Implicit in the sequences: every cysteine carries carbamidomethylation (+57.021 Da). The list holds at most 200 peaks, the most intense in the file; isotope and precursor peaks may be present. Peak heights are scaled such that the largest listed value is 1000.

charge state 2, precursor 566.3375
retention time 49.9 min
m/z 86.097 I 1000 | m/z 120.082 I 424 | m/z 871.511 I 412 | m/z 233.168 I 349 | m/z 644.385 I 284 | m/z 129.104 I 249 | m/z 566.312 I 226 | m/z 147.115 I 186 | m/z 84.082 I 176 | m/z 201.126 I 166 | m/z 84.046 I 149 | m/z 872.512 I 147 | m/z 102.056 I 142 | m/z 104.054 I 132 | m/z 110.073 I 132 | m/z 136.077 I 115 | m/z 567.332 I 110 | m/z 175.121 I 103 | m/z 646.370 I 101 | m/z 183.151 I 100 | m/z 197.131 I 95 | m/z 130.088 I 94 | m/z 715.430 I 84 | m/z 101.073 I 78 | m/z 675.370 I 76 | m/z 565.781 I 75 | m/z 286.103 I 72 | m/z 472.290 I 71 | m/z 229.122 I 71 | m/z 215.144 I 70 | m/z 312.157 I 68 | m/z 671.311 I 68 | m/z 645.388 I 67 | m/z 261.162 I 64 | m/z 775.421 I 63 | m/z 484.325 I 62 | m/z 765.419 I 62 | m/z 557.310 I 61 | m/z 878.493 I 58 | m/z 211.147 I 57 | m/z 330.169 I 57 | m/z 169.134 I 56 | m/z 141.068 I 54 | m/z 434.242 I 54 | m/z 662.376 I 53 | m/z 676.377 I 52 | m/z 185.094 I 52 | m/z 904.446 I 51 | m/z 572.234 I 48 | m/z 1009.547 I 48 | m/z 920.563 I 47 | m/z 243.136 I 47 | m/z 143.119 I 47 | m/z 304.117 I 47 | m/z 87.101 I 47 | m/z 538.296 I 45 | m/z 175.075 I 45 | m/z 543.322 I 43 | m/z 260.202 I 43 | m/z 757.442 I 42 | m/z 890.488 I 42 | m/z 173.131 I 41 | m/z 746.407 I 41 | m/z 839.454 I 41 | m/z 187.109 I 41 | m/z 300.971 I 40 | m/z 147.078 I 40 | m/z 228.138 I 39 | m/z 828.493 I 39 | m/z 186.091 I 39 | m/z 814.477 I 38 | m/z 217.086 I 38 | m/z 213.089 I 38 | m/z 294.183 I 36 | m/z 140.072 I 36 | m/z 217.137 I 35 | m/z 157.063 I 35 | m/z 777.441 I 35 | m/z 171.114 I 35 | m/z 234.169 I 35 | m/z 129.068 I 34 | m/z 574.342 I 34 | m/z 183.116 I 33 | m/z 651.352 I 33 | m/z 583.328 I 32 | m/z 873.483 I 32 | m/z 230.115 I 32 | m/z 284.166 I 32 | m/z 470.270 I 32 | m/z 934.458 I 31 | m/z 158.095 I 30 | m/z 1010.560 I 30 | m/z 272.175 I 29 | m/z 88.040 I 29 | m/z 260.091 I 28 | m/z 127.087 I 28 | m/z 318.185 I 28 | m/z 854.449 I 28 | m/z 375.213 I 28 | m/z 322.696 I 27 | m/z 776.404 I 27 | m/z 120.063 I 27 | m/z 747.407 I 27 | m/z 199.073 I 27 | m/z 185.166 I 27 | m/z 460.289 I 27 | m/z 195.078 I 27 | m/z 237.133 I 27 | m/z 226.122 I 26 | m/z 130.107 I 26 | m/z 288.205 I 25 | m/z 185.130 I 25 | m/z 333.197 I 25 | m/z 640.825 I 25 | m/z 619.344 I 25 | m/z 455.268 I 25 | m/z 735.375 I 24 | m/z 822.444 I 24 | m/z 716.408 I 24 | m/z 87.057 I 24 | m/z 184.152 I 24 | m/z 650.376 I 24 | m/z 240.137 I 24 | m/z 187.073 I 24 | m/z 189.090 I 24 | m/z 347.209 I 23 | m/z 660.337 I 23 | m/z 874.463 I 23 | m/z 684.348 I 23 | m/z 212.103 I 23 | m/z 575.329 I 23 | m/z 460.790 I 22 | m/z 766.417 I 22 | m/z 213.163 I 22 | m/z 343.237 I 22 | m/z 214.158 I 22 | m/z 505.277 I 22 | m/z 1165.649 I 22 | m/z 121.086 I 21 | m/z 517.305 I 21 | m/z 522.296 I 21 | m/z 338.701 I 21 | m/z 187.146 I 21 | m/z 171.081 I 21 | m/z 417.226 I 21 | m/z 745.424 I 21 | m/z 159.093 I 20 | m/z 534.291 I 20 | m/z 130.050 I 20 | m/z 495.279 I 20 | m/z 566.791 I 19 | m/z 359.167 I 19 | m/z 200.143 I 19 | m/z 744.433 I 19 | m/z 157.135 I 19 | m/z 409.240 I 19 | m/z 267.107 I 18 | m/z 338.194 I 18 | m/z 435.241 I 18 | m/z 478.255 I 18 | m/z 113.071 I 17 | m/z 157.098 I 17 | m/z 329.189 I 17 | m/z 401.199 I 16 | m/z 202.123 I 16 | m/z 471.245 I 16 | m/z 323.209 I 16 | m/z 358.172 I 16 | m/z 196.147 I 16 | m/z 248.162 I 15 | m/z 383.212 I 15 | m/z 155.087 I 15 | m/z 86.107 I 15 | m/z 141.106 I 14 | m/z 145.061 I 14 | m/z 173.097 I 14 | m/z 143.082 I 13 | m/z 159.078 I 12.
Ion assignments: 86.097 [imm(L/I)], 87.101 [imm(L/I) isotope], 120.082 [imm(F)], 121.086 [imm(F) isotope], 158.095 [y1-NH3], 175.121 [y1], 228.138 [internal IGG], 233.168 [a2], 234.169 [a2 isotope], 261.162 [b2], 318.185 [b3], 322.696 [y6++], 347.209 [a4], 375.213 [b4], 455.268 [y4-NH3], 470.270 [b5-H2O], 472.290 [y4], 543.322 [y5], 644.385 [y6], 645.388 [y6 isotope], 757.442 [y7], 814.477 [y8], 871.511 [y9], 872.512 [y9 isotope]
Candidate sequences:
1. FIGGITAPTVR	99%
Modifications: none
Matched intensity: 33%
Backbone bonds with an ion: 7 of 10
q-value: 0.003
Protein: Phosphatidylserine synthase 1 (PTDSS1, P48651)
Location: 326-336
Taxon: Homo sapiens

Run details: The analysed material came from Homo sapiens. Experimental condition: strain: HK-2; material: cells; treatment: sodium oxalate. For digestion, trypsin was used. Instrument: Q Exactive; fragmentation: HCD.